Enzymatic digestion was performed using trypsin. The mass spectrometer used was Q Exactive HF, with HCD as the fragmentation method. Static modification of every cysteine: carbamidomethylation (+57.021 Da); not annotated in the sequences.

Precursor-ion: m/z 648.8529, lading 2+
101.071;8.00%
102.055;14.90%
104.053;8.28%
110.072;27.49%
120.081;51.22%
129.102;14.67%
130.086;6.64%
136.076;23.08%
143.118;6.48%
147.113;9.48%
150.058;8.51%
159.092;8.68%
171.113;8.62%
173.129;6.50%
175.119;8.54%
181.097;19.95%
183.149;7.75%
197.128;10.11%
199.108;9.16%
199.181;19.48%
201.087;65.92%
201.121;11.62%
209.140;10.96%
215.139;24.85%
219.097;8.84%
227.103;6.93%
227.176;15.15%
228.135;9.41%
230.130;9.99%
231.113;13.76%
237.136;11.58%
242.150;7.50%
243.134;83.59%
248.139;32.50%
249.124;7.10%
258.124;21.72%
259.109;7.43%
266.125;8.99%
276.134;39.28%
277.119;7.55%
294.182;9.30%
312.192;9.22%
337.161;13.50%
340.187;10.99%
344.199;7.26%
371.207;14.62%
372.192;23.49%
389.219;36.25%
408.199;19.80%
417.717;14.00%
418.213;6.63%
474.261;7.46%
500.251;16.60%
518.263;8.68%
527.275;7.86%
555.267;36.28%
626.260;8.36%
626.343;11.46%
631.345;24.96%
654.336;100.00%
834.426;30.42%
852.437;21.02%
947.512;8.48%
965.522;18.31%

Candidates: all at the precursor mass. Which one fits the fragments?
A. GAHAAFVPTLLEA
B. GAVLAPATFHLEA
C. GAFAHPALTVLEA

GAHAAFVPTLLEA (A). b and y ions matched: 8 for A, 3 for B and 3 for C.

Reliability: almost certain
Fragment assignments:
a2	101.071
imm. E	102.055
imm. H	110.072
imm. F	120.081
y2-H2O	201.087
y2	219.097
b3	266.125
PTL-H2O internal	294.182
PTL internal	312.192
b4	337.161
FVP internal	344.199
AAFV internal	389.219
b5	408.199
b9-H2O²⁺	417.717
b10-H2O²⁺	474.261
a6	527.275
b6	555.267
a7	626.343
b7	654.336
b9-H2O	834.426
b9	852.437
b10-H2O	947.512
b10	965.522